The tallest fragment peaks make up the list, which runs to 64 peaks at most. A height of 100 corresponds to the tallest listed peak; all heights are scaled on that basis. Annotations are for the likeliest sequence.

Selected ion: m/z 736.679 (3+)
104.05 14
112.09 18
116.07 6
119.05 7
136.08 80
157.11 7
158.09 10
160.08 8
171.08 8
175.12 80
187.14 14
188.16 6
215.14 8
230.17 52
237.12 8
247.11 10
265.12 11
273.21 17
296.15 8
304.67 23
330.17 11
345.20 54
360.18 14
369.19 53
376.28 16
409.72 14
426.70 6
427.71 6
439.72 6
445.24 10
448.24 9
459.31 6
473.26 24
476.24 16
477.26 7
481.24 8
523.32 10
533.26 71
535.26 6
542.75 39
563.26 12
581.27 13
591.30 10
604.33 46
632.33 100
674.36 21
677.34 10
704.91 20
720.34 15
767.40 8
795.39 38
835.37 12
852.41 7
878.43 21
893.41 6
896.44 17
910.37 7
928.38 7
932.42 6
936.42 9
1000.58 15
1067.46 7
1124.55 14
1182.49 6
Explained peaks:
175.12: y1 +R
304.67: y4(2+) +NYR
369.19: y5(2+) +E
426.70: y6(2+) +D
542.75: y8(2+) +MT
932.42: y15(2+)
345.20: b1 +(tmt)-D
476.24: b2 +M
533.26: b3 +G
632.33: b4 +V
795.39: b5 +Y
896.44: b6 +T
1124.55: b8 +LD
157.11: y1-H2O
158.09: y1-NH3
477.26: y3-NH3
591.30: y4-NH3
296.15: y4-NH3(2+)
720.34: y5-NH3
360.18: y5-H2O(2+)
835.37: y6-NH3
936.42: y7-NH3
1067.46: y8-NH3
1182.49: y9-NH3
878.43: b6-H2O
448.24: a2
604.33: a4
767.40: a5
187.14: internal-TL-CO
215.14: internal-TL
237.12: internal-YT-CO
247.11: internal-YT-H2O
265.12: internal-YT
330.17: internal-TLD
563.26: internal-ENYR
104.05: Imm-M
112.09: Imm-R-NH3
136.08: Imm-Y
230.17: intact tag
Hits:
1) (tmt)-DMGVYTLDMTDENYRR | confident, 99%
Monoisotopic mass: 2207.0190 Da; Intensity explained: 78%; Cleavages seen: 11 of 15; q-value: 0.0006; Protein match: Cell adhesion molecule CEACAM1 (Ceacam1, P31809); Measured neutral mass: 2207.015 Da

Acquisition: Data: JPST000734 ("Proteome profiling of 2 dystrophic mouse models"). This one is from Mus musculus. Recorded for this sample: strain: C57BL/6 background; material: tibialis anterior muscle; health: mixed: healthy and Duchenne muscular dystrophy models; multiplexed genotypes: wild type, mdx, mdx52 (3 mice each); fraction: IEF fraction 22. Enzyme used for proteolysis: trypsin. The spectra come from Q Exactive, and fragmentation was by HCD.